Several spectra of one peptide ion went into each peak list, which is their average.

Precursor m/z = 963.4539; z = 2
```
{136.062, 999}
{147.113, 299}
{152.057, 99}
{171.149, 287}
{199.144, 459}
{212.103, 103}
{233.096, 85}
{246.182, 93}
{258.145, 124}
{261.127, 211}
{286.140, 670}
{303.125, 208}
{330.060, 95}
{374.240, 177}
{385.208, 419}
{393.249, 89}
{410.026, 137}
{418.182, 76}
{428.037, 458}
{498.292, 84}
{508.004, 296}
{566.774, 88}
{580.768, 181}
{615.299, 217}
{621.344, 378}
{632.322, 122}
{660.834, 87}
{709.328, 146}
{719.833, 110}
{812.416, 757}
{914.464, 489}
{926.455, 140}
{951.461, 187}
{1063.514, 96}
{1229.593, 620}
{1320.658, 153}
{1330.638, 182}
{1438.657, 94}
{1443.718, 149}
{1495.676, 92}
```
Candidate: DGIVITPS(ph)HNPPEDGGIK, 99%
Mods: phosphorylation on S8; Molecular formula: C80H129N22O31P; Monoisotopic mass: 1924.8932 Da; Cleavages seen: 8 of 17; Protein: Phosphoglucomutase (pgm, P36938); Organism: Escherichia coli; Order not fixed by the main ion series: D1-I3, T6-S8, P11-D14, G15-I17
Fragment ions: 147.113 is y1 +K, 374.240 is y4 +GGI, 812.416 is y8, 926.455 is y9 +N, 1063.514 is y10 +H, 286.140 is b3 +DGI, 385.208 is b4 +V, 498.292 is b5 +I, 566.774 is y11-H3PO4++, 1229.593 is y12-H3PO4, 615.299 is y12-H3PO4++, 1330.638 is y13-H3PO4, 1443.718 is y14-H3PO4, 258.145 is a3, 914.464 is precursor-H3PO4++, 212.103 is internal NP

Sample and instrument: Taxonomy: Escherichia coli. The fragmentation method was HCD.